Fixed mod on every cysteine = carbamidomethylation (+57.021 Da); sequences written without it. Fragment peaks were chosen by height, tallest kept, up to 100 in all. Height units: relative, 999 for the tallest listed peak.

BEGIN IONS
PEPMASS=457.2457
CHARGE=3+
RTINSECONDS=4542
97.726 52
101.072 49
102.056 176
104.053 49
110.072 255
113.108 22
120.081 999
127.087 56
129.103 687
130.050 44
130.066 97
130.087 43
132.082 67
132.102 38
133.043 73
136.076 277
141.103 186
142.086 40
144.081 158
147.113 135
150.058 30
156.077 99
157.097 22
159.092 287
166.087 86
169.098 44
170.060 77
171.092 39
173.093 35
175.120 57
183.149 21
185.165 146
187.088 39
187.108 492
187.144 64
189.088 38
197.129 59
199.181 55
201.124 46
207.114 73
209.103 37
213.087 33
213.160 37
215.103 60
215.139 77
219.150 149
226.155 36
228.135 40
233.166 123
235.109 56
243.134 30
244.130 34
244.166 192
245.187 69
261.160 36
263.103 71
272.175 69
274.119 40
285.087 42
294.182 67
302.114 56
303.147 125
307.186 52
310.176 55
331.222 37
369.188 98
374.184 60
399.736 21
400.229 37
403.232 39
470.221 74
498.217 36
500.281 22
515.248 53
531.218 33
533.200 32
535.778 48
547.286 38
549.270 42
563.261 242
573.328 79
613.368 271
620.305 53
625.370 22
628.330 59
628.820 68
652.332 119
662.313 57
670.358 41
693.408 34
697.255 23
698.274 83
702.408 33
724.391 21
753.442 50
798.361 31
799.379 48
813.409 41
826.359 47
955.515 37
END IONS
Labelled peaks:
- y1 +L, 132.10
- y2 +L, 245.19
- y5 +KDH, 625.37
- y8 +TTQ, 955.52
- y9^2 +D, 535.78
- y10^2 +W, 628.82
- b9^2, 563.26
- y10-17^2, 620.31
- a2, 272.18
- immonium Q, 101.07
- immonium H, 110.07
- immonium W, 159.09
Candidate: IWDTTQKDHLL
Probability correct: 0.55
Not ruled out: -

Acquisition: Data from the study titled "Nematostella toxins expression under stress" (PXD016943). Origin (species): Nematostella vectensis. Sample details: material: whole polyps (3 females pooled); strain: North Carolina population; treatment: control (20 °C, normal conditions). The proteins were cleaved with trypsin. Peptides were fragmented with HCD and the spectra were recorded on Q Exactive.